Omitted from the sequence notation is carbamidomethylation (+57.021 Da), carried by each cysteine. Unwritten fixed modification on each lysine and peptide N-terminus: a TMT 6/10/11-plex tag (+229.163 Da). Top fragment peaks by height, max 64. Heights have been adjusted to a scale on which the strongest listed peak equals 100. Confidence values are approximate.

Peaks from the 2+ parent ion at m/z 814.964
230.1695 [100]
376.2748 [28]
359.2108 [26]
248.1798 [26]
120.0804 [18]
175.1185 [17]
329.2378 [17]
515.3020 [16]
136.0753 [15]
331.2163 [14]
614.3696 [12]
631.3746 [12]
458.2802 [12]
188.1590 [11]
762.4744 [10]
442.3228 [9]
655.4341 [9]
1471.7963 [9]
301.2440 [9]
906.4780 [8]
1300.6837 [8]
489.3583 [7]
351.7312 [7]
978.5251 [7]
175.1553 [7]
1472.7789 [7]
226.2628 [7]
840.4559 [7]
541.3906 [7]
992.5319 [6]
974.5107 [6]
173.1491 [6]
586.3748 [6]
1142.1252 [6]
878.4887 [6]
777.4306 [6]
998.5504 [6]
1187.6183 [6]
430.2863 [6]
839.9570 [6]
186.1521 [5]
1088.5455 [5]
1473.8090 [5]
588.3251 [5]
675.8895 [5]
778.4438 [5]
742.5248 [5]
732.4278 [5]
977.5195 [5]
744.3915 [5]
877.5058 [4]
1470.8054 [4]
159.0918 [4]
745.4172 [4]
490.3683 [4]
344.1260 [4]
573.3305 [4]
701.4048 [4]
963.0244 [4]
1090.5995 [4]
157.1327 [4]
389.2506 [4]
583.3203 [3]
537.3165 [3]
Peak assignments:
y1: 175.1185
y3: 389.2506
y5: 631.3746
y8: 974.5107
y9: 1088.5455
y10: 1187.6183
y11: 1300.6837
b1: 329.2378
b2: 442.3228
b3: 541.3906
b4: 655.4341
b7: 998.5504
a1: 301.2440
tag ion: 230.1695
Peptide call: VIVNPMDLETIR
Certainty: secure, 99%
Modified residues: only the fixed ones | Formula: C69[13C]4H126N17[15N]O21S | Calculated monoisotopic mass: 1627.9170 Da | Backbone bonds with an ion: 7 of 11 | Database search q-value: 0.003 | Source protein: Transcription initiation factor TFIID subunit 1 (TAF1, P21675) | Location: 1564-1575 | Organism: Homo sapiens | Neutral mass: 1627.913 Da | Order not fixed by the main ion series: P5-D7, L8-E9, T10-I11

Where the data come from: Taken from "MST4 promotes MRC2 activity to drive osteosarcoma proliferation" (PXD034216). Taxonomy: Homo sapiens. Sample conditions: strain: SaOS-2; material: osteosarcoma cells; tmt mix: MST4 overexpression and empty vector control, three replicates each. Proteolysis was carried out with trypsin. Fragmentation by HCD; spectra measured on Orbitrap Fusion.